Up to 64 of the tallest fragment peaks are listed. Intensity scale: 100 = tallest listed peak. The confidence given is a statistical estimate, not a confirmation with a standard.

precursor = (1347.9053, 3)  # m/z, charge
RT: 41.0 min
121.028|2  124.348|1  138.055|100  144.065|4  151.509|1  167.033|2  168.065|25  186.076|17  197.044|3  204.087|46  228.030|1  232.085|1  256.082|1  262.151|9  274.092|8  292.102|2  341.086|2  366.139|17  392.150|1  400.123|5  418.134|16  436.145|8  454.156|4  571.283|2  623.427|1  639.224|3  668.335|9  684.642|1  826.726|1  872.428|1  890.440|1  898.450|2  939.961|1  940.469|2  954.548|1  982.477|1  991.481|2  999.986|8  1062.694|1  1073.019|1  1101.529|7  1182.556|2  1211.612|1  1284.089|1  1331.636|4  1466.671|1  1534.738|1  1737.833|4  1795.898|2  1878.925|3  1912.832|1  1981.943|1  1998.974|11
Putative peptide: [+304.2071]-FENQTGFPPPDSR with an N-glycan of about 2246 Da, composition not settled [0.90]
Observed mass: 4040.694 Da
Identified fragments: 138.055 is HexNAc fragment, 144.065 is HexNAc fragment, 168.065 is HexNAc-2H2O, 186.076 is HexNAc-H2O, 204.087 is HexNAc, 262.151 is y(2), 274.092 is NeuAc-H2O, 292.102 is NeuAc, 366.139 is HexHexNAc, 571.283 is y(5), 668.335 is y(6), 872.428 is y(8), 898.450 is Y0(2+), 999.986 is Y1(2+), 1101.529 is y(10), 1182.556 is Y3(2+), 1534.738 is b(11), 1795.898 is Y0, 1998.974 is Y1

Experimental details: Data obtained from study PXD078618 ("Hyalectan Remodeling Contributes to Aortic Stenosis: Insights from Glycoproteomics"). The sample is from Homo sapiens. Recorded for this sample: material: aortic valve leaflet; extract: guanidine HCl extract, glycopeptide enriched (HILIC-Z); multiplexed groups: control valve, noncalcified and calcified regions of diseased valve, pooled reference. Enzymatic digestion was performed using trypsin. Acquired on Orbitrap Ascend with HCD.